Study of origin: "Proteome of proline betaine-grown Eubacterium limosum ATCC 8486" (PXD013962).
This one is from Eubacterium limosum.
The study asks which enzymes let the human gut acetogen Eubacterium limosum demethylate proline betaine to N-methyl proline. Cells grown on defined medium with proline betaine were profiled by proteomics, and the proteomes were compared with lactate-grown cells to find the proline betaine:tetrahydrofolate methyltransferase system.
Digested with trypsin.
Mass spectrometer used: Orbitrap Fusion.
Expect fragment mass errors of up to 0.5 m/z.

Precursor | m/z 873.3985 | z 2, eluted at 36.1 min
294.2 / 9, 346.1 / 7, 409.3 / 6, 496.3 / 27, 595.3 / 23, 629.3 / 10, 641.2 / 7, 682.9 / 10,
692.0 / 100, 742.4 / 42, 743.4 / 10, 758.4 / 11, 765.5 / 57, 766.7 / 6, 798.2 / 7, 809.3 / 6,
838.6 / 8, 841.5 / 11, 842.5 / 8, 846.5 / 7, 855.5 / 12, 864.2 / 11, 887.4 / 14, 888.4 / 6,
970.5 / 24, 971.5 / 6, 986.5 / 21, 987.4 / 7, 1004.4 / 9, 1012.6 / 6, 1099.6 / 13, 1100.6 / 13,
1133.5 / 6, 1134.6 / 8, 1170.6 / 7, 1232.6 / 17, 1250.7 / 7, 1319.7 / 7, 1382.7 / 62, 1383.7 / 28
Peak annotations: 294.2 = y2 +FK, 409.3 = y3 +D, 496.3 = y4 +S, 595.3 = y5 +V, 742.4 = y6 +F, 841.5 = y7 +V, 970.5 = y8 +E, 1099.6 = y9 +E, 1170.6 = y10 +A, 1382.7 = y12 +PD, 692.0 = y12++, 765.5 = y13++ +F, 1004.4 = b9, 1250.7 = b11 +FV, 682.9 = y12-H2O++, 346.1 = b3-H2O, 629.3 = b6-H2O, 758.4 = b7-H2O, 887.4 = b8-H2O, 986.5 = b9-H2O, 1133.5 = b10-H2O, 1232.6 = b11-H2O, 1319.7 = b12-H2O, 864.2 = p-H2O++, 743.4 = y6 M+1, 888.4 = b8-H2O M+1, 971.5 = y8 M+1, 987.4 = b9-H2O M+1, 1383.7 = y12 M+1
Best hit: ESFPDAEEVFVSDFK, 99%
Modifications: none
Elemental formula: C80H112N16O28
Monoisotopic mass: 1744.7832 Da
Mass error: -0.4 ppm
Share of listed intensity explained: 87%
Protein: XdhC family protein (B2M23_18780, A0AAC9W4S6)
Protein positions: 219-233
Taxon: Eubacterium limosum
Precursor neutral mass: 1744.782 Da
Order not shown by the fragments: E1-S2, P4-D5, F14-K15